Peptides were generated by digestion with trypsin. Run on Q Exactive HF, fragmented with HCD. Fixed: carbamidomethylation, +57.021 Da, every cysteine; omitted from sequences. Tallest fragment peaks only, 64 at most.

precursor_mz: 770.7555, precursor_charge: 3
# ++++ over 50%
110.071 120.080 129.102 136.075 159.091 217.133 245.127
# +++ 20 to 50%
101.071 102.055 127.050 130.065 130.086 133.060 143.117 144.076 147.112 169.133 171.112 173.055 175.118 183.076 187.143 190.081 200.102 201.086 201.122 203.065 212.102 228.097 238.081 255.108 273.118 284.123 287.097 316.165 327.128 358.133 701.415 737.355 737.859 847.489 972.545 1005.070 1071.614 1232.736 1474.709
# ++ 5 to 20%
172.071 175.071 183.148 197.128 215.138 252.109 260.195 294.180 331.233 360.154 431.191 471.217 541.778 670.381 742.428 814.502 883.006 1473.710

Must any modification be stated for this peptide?
None.

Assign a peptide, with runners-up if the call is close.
{"DSVPFAPLHNPAHLIGIAEALK": "99%"}

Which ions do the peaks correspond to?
{"120.080": "imm F", "110.071": "imm H", "129.102": "y1-H2O", "147.112": "y1", "284.123": "b3-H2O", "847.489": "y16^2+", "316.165": "int PFA", "203.065": "b2", "130.086": "y1-NH3", "701.415": "y7", "1232.736": "y12", "1005.070": "y19^2+", "102.055": "imm E", "814.502": "y8", "742.428": "y14^2+", "883.006": "y17^2+", "175.071": "a2", "331.233": "y3", "670.381": "y19^3+", "260.195": "y2"}